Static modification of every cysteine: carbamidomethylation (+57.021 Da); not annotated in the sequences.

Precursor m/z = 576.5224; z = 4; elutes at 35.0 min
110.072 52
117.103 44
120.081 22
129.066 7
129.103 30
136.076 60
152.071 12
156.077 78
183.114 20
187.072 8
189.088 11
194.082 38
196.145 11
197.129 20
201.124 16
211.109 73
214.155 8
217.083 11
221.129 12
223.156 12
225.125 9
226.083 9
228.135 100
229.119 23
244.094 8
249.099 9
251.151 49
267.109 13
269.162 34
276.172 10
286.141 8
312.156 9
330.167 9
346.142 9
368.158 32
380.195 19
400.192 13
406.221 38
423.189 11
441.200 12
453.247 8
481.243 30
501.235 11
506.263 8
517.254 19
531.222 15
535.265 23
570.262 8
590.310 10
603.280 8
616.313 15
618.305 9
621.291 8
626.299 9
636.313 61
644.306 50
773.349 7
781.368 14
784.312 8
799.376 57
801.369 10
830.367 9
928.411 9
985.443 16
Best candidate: VQIDTFKQNEN[+0.9840]GEYTEHLH (prob. 0.65); or VQIDTFKQN[+0.9840]ENGEYTEHLH (prob. 0.20); or VQIDTFKQ[+0.9840]NENGEYTEHLH (prob. 0.10)
Source protein: Transcription factor CP2-like protein 1 (TFCP2L1, Q9NZI6) | Measured neutral mass: 2302.060 Da
Ion assignments under the best match:
110.072 52 H immonium
117.103 44 unassigned
120.081 22 F immonium
129.066 7 unassigned
129.103 30 unassigned
136.076 60 y3+++
152.071 12 unassigned
156.077 78 y1+
183.114 20 unassigned
187.072 8 int. GE
189.088 11 int. DT-CO
194.082 38 unassigned
196.145 11 unassigned
197.129 20 unassigned
201.124 16 int. ID-CO
211.109 73 b2-NH3+
214.155 8 unassigned
217.083 11 int. DT
221.129 12 unassigned
223.156 12 unassigned
225.125 9 unassigned
226.083 9 int. NE-H2O
228.135 100 b2+
229.119 23 int. ID
244.094 8 int. NE
249.099 9 int. EH-H2O
251.151 49 y2-H2O+
267.109 13 int. EH
269.162 34 y2+
276.172 10 int. FK
286.141 8 unassigned
312.156 9 int. IDT-H2O
330.167 9 int. IDT
346.142 9 unassigned
368.158 32 int. TEH
380.195 19 int. EHL
400.192 13 y6++
406.221 38 y3+
423.189 11 unassigned
441.200 12 unassigned
453.247 8 unassigned
481.243 30 int. TEHL
501.235 11 unassigned
506.263 8 unassigned
517.254 19 y4-H2O+
531.222 15 int. YTEH
535.265 23 y4+
570.262 8 unassigned
590.310 10 unassigned
603.280 8 unassigned
616.313 15 unassigned
618.305 9 y5-H2O+
621.291 8 unassigned
626.299 9 unassigned
636.313 61 y5+
644.306 50 unassigned
773.349 7 unassigned
781.368 14 y6-H2O+
784.312 8 unassigned
799.376 57 y6+
801.369 10 unassigned
830.367 9 unassigned
928.411 9 y7+
985.443 16 y8+

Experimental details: organism=Homo sapiens. The experiment used HCD for fragmentation.